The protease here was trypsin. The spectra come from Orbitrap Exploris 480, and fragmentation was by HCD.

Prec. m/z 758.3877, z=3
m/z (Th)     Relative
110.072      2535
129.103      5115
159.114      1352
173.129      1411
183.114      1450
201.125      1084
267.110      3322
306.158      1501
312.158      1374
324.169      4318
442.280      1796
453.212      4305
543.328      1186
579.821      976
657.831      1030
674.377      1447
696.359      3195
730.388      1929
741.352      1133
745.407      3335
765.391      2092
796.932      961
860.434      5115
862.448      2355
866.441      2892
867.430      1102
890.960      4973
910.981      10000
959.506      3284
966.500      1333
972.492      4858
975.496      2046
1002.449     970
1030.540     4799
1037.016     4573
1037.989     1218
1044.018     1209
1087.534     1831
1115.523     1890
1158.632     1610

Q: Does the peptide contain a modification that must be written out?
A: No.

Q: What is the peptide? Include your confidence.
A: SVHEPMYTGLKAVDAMTPIGR (99%)

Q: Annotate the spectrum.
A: {"110.072": "imm(H)", "159.114": "a(2)", "267.110": "int HE", "306.158": "b(3)-18", "324.169": "b(3)", "442.280": "y(4)", "453.212": "b(4)", "543.328": "y(5)", "579.821": "y(11)^2+", "657.831": "b(12)^2+", "674.377": "y(6)", "696.359": "y(19)^3+", "745.407": "y(7)", "796.932": "y(15)^2+", "860.434": "y(8)", "862.448": "y(16)^2+", "910.981": "y(17)^2+", "959.506": "y(9)", "966.500": "y(18)-18^2+", "975.496": "y(18)^2+", "1002.449": "b(9)", "1030.540": "y(10)", "1044.018": "y(19)^2+", "1087.534": "a(10)", "1115.523": "b(10)", "1158.632": "y(11)"}